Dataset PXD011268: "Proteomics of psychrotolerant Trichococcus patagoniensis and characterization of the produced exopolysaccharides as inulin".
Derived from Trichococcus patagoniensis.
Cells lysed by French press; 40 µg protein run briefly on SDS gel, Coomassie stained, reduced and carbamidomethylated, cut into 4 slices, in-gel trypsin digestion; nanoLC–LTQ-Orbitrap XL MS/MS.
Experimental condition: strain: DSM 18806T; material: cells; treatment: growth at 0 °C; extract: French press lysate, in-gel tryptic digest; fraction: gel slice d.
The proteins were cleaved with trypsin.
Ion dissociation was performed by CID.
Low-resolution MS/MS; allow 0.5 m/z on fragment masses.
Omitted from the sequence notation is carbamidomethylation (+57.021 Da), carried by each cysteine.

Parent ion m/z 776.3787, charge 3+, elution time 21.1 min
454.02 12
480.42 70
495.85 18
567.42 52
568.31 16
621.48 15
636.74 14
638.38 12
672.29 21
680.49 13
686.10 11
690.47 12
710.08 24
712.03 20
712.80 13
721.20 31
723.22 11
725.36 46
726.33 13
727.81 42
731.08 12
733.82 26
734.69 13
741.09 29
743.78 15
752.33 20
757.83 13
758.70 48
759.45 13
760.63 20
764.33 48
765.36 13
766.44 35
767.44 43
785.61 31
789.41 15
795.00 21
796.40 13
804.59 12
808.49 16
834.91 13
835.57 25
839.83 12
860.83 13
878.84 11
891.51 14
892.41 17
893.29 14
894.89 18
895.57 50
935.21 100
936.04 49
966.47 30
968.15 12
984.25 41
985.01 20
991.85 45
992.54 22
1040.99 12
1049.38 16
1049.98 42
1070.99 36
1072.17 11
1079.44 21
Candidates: {"AGTDLSNVQVTHDEASNQVSVR": "99%"}
Mods: none
Chemical formula: C94H155N31O38
Theoretical neutral mass: 2326.1149 Da
Precursor error: -0.3 ppm
Share of listed intensity explained: 15%
From protein: Uncharacterized protein DUF4230 (C8U37_11810, A0A2T5IEH3)
Protein's organism: Trichococcus patagoniensis
Neutral mass: 2326.114 Da
Residues whose order the peaks leave open: A1-T3, L5-N7, V10-T11, H12-A15, S16-V19, S20-R22
Ion assignments:
454.02 12 none
480.42 70 none
495.85 18 none
567.42 52 none
568.31 16 none
621.48 15 y(11)^2
636.74 14 none
638.38 12 none
672.29 21 none
680.49 13 none
686.10 11 none
690.47 12 none
710.08 24 none
712.03 20 none
712.80 13 none
721.20 31 y(13)^2
723.22 11 none
725.36 46 none
726.33 13 none
727.81 42 none
731.08 12 none
733.82 26 none
734.69 13 none
741.09 29 none
743.78 15 none
752.33 20 none
757.83 13 none
758.70 48 none
759.45 13 none
760.63 20 none
764.33 48 none
765.36 13 none
766.44 35 none
767.44 43 none
785.61 31 y(14)^2
789.41 15 y(7)
795.00 21 none
796.40 13 none
804.59 12 none
808.49 16 none
834.91 13 y(15)^2
835.57 25 none
839.83 12 none
860.83 13 none
878.84 11 none
891.51 14 none
892.41 17 none
893.29 14 none
894.89 18 none
895.57 50 none
935.21 100 none
936.04 49 none
966.47 30 none
968.15 12 none
984.25 41 b(19)^2
985.01 20 none
991.85 45 y(18)^2
992.54 22 none
1040.99 12 none
1049.38 16 none
1049.98 42 y(19)^2
1070.99 36 none
1072.17 11 none
1079.44 21 none